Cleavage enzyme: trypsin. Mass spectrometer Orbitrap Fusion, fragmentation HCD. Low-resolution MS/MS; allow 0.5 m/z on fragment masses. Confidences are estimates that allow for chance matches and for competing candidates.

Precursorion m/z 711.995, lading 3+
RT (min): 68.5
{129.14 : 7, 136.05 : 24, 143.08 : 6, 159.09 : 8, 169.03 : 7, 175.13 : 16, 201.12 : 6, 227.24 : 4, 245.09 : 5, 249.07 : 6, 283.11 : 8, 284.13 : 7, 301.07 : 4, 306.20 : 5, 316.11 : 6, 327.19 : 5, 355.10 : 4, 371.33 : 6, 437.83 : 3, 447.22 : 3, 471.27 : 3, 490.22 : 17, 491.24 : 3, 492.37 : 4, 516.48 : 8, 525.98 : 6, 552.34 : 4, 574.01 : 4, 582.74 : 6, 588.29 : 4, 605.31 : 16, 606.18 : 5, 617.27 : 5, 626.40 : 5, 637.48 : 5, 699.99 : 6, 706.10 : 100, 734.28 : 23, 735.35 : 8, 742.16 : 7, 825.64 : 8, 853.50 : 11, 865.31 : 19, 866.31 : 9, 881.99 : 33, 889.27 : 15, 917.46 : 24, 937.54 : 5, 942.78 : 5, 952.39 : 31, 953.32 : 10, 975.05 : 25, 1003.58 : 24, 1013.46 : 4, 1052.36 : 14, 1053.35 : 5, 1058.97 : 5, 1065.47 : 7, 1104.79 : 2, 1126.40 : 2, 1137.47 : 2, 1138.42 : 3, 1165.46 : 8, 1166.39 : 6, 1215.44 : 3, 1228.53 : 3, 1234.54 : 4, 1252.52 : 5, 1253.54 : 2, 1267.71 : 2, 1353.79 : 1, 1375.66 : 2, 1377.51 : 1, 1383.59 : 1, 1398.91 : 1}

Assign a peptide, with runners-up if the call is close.
QGDAGSSRFYLSMEDALMR
Match confidence: confident, 99%

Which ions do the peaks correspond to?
[(175.13, "y1 +R"), (306.20, "y2 +M"), (490.22, "y4 +AL"), (605.31, "y5 +D"), (734.28, "y6 +E"), (865.31, "y7 +M"), (952.39, "y8 +S"), (1065.47, "y9 +L"), (1228.53, "y10 +Y"), (1375.66, "y11 +F"), (853.50, "y14++ +SSR"), (881.99, "y15++ +G"), (917.46, "y16++ +A"), (975.05, "y17++ +D"), (1003.58, "y18++ +G"), (301.07, "b3 +QGD"), (169.03, "b2-NH3"), (283.11, "b3-H2O"), (355.10, "b4-NH3"), (1165.46, "b11-NH3"), (1252.52, "b12-NH3"), (1383.59, "b13-NH3"), (706.10, "precursor-H2O+++"), (136.05, "immonium Y"), (491.24, "y4 iso1"), (606.18, "y5 iso1"), (735.35, "y6 iso1"), (866.31, "y7 iso1"), (953.32, "y8 iso1"), (1166.39, "b11-NH3 iso1"), (1253.54, "b12-NH3 iso1")]